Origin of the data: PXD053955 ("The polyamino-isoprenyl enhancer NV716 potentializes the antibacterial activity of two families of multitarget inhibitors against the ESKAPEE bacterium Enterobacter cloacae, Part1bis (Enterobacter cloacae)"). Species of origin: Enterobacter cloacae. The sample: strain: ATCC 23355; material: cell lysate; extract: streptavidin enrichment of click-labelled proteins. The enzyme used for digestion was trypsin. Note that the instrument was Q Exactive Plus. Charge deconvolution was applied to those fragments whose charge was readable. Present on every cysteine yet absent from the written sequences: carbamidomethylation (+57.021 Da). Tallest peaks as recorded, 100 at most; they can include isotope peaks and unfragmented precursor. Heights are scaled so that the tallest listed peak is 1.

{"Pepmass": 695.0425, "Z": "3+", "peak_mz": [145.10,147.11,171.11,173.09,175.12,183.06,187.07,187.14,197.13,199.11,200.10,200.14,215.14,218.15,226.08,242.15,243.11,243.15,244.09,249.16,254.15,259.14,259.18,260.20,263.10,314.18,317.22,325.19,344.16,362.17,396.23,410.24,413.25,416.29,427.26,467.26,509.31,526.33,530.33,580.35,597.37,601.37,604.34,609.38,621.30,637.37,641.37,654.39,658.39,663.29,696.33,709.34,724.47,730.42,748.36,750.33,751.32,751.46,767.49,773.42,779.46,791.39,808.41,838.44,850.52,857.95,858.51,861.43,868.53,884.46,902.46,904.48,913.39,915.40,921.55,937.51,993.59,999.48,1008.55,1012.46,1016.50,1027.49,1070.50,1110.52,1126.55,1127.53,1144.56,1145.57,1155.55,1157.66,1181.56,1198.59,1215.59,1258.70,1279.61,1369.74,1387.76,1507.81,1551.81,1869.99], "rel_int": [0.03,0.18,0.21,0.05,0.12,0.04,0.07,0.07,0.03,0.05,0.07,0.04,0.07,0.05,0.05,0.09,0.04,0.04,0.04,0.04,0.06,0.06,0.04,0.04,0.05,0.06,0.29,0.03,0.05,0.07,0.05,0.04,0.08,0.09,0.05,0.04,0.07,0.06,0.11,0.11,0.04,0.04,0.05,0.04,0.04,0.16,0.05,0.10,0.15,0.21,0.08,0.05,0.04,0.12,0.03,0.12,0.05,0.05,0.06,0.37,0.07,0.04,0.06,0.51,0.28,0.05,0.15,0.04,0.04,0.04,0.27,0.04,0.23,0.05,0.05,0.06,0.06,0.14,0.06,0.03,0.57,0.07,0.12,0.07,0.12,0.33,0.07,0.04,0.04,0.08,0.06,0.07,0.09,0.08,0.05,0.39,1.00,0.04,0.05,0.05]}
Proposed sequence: VAAK[Carbamyl]LAGLTAQNEDQNVGIK [90%]
Molecular formula: C88H151N27O31
Calculated monoisotopic mass: 2082.1069 Da
Intensity explained: 47%
Cleavages seen: 18 of 19
Residues the ladder does not order: V1-A2
Peak annotations:
ion	m/z
int. TA-CO	145.10
y1+	147.11
b2+	171.11
int. TA	173.09
int. LT-CO	187.14
int. LT-H2O	197.13
int. AQ	200.10
int. LT	215.14
int. NE-H2O	226.08
b3+	242.15
int. QN	243.11
int. AK[Carbamyl]	243.15
int. NE	244.09
y2+	260.20
int. AAK[Carbamyl]	314.18
y3+	317.22
b4-NH3+	396.23
b4+	413.25
y4+	416.29
int. AAK[Carbamyl]L	427.26
b5-NH3+	509.31
b5+	526.33
y5+	530.33
b6-NH3+	580.35
b6+	597.37
b7-NH3+	637.37
y6-NH3+	641.37
b7+	654.39
y6+	658.39
b8+	767.49
y7+	773.42
b9-H2O+	850.52
b9+	868.53
y8+	902.46
b10-H2O+	921.55
y9-NH3+	999.48
y9+	1016.50
y10-H2O+	1126.55
y10-NH3+	1127.53
y10+	1144.56
y11+	1215.59